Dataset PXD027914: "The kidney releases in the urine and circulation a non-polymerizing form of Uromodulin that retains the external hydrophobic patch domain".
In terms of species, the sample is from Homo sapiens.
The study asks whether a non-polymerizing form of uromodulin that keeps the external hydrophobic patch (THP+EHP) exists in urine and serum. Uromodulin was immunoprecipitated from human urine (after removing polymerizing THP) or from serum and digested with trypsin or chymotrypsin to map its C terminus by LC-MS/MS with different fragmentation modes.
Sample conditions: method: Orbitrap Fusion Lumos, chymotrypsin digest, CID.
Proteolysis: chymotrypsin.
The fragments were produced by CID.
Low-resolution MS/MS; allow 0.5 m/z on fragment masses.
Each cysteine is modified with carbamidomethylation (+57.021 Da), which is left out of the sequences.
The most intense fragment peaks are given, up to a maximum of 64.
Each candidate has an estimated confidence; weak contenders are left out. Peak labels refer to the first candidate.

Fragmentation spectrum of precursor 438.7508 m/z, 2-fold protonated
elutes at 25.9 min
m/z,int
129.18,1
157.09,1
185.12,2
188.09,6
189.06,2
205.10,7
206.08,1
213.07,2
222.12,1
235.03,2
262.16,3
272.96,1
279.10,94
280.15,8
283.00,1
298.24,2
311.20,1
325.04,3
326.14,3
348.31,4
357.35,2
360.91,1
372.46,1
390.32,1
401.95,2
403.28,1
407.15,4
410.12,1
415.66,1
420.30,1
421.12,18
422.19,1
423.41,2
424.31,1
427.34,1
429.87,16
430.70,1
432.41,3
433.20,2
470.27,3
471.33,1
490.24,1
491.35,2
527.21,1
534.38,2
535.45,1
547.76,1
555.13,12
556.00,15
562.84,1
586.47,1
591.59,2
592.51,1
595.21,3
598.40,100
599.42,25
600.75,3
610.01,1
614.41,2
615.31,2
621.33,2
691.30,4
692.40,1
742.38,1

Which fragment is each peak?
279.10 y2, 407.15 y3, 470.27 b4, 598.40 b5, 429.87 p-H2O^2, 599.42 b5 M+1

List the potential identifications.
* RVTLQPY (0.99)